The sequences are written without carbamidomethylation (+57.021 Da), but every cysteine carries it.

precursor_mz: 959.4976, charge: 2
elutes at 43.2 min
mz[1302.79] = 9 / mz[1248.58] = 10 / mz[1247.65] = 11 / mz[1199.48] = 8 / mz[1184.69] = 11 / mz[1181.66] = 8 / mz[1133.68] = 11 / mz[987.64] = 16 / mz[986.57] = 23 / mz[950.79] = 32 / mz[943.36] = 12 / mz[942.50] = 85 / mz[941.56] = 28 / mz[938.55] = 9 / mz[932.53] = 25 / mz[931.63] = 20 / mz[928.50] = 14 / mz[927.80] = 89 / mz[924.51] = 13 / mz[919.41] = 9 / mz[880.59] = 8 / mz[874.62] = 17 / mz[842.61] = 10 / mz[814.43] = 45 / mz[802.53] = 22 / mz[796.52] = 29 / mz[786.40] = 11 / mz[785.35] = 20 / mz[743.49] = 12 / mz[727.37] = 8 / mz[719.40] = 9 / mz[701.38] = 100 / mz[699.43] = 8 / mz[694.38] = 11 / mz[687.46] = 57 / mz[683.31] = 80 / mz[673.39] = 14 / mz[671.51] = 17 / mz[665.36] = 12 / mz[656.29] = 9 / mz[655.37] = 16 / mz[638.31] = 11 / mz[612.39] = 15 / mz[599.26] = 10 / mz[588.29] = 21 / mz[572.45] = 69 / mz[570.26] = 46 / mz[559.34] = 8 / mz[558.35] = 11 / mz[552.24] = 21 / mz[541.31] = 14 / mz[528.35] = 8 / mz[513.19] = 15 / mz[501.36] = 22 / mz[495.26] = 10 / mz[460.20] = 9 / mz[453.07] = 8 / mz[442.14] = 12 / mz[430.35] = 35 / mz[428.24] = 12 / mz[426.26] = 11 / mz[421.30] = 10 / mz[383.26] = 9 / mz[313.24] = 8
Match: IGHLHLNM[Oxidation]PGIMADLNR - firm
Calculated mass: 1916.9713 Da
Error: +4.9 ppm
Share of listed intensity explained: 30%
Backbone bonds with an ion: 8 of 16
Species: Cutibacterium granulosum
Observed mass: 1916.981 Da
Order not fixed by the main ion series: I1-G2, H3-L4, P9-I11, A13-R17
Identified fragments:
mz,ion
421.30,b4
558.35,b5
588.29,y5
671.51,b6
701.38,b13 2+ or y6-H2O
719.40,y6
785.35,b7
786.40,b7 13C
814.43,y7-H2O
874.62,y15 2+
932.53,b8
950.79,p-H2O 2+
986.57,y9
987.64,y9 13C
1133.68,y10
1181.66,b11-H2O
1199.48,b11
1247.65,y11
1248.58,y11 13C

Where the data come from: Source species: Cutibacterium granulosum DSM 20700. Peptides were generated by digestion with trypsin. Acquired on Orbitrap Fusion Lumos with CID. Fragment tolerance: 0.5 m/z.